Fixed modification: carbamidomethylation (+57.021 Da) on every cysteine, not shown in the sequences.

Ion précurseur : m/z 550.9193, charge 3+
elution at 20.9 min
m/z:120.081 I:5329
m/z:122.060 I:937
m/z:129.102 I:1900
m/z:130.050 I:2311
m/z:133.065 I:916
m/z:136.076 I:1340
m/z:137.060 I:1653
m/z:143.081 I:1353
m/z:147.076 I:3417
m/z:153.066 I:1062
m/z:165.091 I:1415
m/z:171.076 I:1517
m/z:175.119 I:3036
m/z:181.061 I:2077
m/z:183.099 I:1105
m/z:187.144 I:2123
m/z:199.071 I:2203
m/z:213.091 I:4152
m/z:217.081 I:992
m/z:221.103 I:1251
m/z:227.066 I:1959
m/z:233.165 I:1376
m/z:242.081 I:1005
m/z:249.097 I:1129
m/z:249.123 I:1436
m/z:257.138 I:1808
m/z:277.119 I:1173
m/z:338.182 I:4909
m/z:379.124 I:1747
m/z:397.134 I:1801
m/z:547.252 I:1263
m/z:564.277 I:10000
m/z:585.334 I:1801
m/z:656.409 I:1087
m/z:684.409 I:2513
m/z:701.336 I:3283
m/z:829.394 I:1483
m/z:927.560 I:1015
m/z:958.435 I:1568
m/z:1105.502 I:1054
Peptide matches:
1. EDSTLFEQHPEYR (0.99)
Mods: none
Chemical formula: C72H103N19O26
Error: +2.4 ppm
Explained intensity: 46%
Cleavages seen: 7 of 12
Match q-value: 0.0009
Taxon: Saccharomyces cerevisiae
Observed mass: 1649.736 Da
Specificity: one end was not made by the enzyme
Fragment matches:
120.081	F immonium
136.076	Y immonium
175.119	y1
217.081	a2
227.066	b2-H2O
249.123	FE-CO internal
277.119	FE internal
338.182	y2
547.252	y4-NH3
564.277	y4
701.336	y5
829.394	y6
958.435	y7
1105.502	y8

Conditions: Sample organism: Saccharomyces cerevisiae. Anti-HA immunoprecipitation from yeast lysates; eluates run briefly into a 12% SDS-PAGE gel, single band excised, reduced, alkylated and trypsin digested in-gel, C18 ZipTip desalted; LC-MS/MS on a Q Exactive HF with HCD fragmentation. Recorded for this sample: strain: BY4741; material: anti-HA immunoprecipitate of cell lysate; genotype: rub1 deletion expressing HA-tagged P. falciparum NEDD8; treatment: anti-HA immunoprecipitation; medium: YPD; extract: in-gel tryptic digest. Digestion enzyme: trypsin. The mass spectrometer used was Q Exactive HF, with HCD as the fragmentation method.